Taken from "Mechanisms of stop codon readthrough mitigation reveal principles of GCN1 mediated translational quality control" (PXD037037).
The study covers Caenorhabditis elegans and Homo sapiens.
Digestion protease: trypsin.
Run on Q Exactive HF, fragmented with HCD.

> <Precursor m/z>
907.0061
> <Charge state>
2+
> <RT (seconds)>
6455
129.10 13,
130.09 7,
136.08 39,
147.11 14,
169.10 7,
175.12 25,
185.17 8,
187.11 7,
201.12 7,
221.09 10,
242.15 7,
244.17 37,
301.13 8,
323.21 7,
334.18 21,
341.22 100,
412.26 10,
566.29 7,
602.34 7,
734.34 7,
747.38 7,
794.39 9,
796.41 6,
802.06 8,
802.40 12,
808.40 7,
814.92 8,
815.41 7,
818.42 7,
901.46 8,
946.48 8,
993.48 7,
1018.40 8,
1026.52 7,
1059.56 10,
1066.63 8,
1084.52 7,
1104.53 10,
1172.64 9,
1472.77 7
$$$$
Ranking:
1) YGLIYHAQLITQAPPK (0.99)
Modified residues: none
Chemical formula: C86H133N21O22
Calculated monoisotopic mass: 1811.9934 Da
Precursor error: +2.3 ppm
Intensity explained: 66%
Backbone bonds with an ion: 12 of 15
Species: Caenorhabditis elegans
Order taken from the database: Y1-G2, I4-Y5, T11-Q12
Labelled peaks: 147.11 y(1), 244.17 y(2), 341.22 y(3), 412.26 y(4), 1066.63 y(10), 602.34 y(11)(2+), 221.09 b(2), 334.18 b(3), 747.38 b(6), 818.42 b(7), 946.48 b(8), 1059.56 b(9), 1172.64 b(10), 1472.77 b(13), 129.10 y(1)-H2O, 130.09 y(1)-NH3, 323.21 y(3)-H2O, 169.10 int AP, 242.15 int QL, 136.08 imm. Y